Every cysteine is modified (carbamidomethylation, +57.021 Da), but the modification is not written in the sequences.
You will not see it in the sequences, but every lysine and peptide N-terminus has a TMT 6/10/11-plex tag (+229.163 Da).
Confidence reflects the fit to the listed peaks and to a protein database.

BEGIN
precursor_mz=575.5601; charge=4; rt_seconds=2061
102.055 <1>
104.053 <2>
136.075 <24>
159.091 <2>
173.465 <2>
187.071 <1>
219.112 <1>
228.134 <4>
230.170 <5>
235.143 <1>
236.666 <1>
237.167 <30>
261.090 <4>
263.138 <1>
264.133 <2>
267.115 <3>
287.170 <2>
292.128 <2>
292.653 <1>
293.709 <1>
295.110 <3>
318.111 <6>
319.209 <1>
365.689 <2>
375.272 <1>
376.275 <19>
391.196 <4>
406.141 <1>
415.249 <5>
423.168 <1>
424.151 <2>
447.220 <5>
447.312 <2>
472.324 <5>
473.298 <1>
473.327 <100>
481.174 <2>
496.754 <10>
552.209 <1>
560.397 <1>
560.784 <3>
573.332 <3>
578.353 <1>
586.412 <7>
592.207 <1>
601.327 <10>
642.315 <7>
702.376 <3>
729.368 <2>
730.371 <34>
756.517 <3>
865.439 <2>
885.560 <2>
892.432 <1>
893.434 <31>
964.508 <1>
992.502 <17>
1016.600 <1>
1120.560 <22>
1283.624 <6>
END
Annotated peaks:
y1: 376.275
y2: 473.327
y2++: 237.167
y3: 586.412
y3++: 293.709
y5: 756.517
y6: 885.560
y7: 1016.600
b2: 415.249
b3: 601.327
b4: 730.371
b5: 893.434
b6: 992.502
b7: 1120.560
b8: 1283.624
a3: 573.332
a4: 702.376
a5: 865.439
a6: 964.508
internal-EG: 187.071
internal-VQ: 228.134
internal-YV-CO: 235.143
internal-ME: 261.090
internal-YV: 263.138
internal-QY-CO: 264.133
internal-YM-CO: 267.115
internal-QY: 292.128
internal-YM: 295.110
internal-MEG: 318.111
internal-YVQ: 391.196
internal-YME-H2O: 406.141
internal-QYM: 423.168
internal-YME: 424.151
internal-YMEG: 481.174
internal-QYME: 552.209
E immonium: 102.055
M immonium: 104.053
Y immonium: 136.075
W immonium: 159.091
intact tag: 230.170
Best hit: ANWEYVQYMEGLLPK, probability 99%
Modified residues: only the fixed ones | Chemical formula: C102[13C]8H165N21[15N]2O28S | Mass error: -0.5 ppm | Share of listed intensity explained: 88% | Backbone bonds with an ion: 12 of 14 | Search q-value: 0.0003 | Source protein: Dl-glycerol-3-phosphatase-like protein (CTHT_0059930, G0SEW4) | Protein positions: 74-88 | Protein's organism: Chaetomium thermophilum | Observed mass: 2298.211 Da | Order not fixed by the main ion series: A1-N2, G11-L12

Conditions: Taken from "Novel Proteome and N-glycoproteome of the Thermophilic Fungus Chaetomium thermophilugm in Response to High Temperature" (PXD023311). Source organism: Thermochaetoides thermophila. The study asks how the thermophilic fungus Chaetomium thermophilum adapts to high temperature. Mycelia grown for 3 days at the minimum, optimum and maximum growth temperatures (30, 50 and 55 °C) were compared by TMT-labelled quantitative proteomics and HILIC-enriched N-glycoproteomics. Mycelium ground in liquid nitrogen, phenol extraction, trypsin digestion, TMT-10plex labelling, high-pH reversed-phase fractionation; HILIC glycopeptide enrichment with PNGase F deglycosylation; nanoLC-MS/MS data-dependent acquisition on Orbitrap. Sample conditions: strain: CGMCC 3.17990; material: mycelium; medium: CCM medium; time: 3 days growth; temperature: 30, 50 and 55 °C mixed in one TMT set; fraction: 13. Proteolytic enzyme: trypsin. The instrument was Q Exactive Plus, and the fragmentation method was HCD.